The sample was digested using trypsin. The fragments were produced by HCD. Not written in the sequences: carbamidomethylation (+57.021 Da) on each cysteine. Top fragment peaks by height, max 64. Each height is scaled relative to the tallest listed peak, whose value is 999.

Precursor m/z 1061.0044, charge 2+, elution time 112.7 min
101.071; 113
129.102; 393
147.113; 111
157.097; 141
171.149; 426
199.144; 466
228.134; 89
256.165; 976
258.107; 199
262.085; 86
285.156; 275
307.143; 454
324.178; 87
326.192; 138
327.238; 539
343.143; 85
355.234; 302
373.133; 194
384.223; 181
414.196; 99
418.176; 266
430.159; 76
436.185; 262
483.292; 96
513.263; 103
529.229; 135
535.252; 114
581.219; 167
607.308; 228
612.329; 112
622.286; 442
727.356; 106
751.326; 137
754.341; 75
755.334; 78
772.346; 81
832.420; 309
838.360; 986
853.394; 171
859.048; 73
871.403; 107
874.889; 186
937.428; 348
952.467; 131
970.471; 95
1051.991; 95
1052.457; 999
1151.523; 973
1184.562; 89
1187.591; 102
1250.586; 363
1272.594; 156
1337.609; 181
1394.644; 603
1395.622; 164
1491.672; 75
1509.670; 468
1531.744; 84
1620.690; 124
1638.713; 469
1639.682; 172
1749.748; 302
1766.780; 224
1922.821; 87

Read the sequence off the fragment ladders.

Precursor m/z 1061.0044, charge 2+, neutral mass 2119.994 Da.

Start at 19.018 (water plus a proton) and follow the y series from the C-terminus:
y1 147.113: +128.095 = K
y2 307.143: +160.030 = C(+57.02)
y3 436.185: +129.042 = E
y4 535.252: +99.067 = V
y5 622.286: +87.034 = S
y6 751.326: +129.040 = E
y7 838.360: +87.034 = S
y8 937.428: +99.068 = V
y9 1052.457: +115.029 = D
y10 1151.523: +99.066 = V
y11 1250.586: +99.063 = V
y12 1337.609: +87.023 = S
y13 1394.644: +57.035 = G
y14 1509.670: +115.026 = D
y15 1638.713: +129.043 = E
y16 1766.780: +128.067 = Q
MH+ exceeds the last y ion by 354.22, corresponding to an open gap

b series (read from the N-terminus; start 1.007, a proton):
b2 199.144: +198.137 = a gap consistent with V + V
b3 256.165: +57.021 = G
b4 355.234: +99.069 = V
b5 483.292: +128.058 = Q
b6 612.329: +129.037 = E
b7 727.356: +115.027 = D
b9 871.403: +144.047 = perhaps G + S (order unknown)
b10 970.471: +99.068 = V
b12 1184.562: +214.091 = perhaps D + V (order unknown)

Partial sequence: [198.137 Da]GVQEDGSVVDVSESVECK.

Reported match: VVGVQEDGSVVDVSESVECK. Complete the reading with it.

VV accounts for the 198.137 gap (calc. 198.137).
Total: 2119.994 Da calculated, 2119.994 Da from the precursor.

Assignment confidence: 99%
Explained peaks:
* 147.113 = y1
* 307.143 = y2
* 436.185 = y3
* 535.252 = y4
* 622.286 = y5
* 751.326 = y6
* 838.360 = y7
* 937.428 = y8
* 1052.457 = y9
* 1151.523 = y10
* 1250.586 = y11
* 1337.609 = y12
* 1394.644 = y13
* 1509.670 = y14
* 755.334 = y14^2
* 1638.713 = y15
* 1766.780 = y16
* 199.144 = b2
* 256.165 = b3
* 355.234 = b4
* 483.292 = b5
* 612.329 = b6
* 727.356 = b7
* 871.403 = b9
* 970.471 = b10
* 1184.562 = b12
* 129.102 = y1-H2O
* 418.176 = y3-H2O
* 1491.672 = y14-H2O
* 1620.690 = y15-H2O
* 1749.748 = y16-NH3
* 874.889 = y16-H2O^2
* 853.394 = b9-H2O
* 952.467 = b10-H2O
* 171.149 = a2
* 327.238 = a4
* 1051.991 = precursor-H2O^2
* 157.097 = int VG
* 228.134 = int VQ
* 258.107 = int QE
* 285.156 = int GVQ
* 373.133 = int QED
* 384.223 = int VGVQ
* 414.196 = int GVQE
* 430.159 = int QEDG
* 101.071 = immonium Q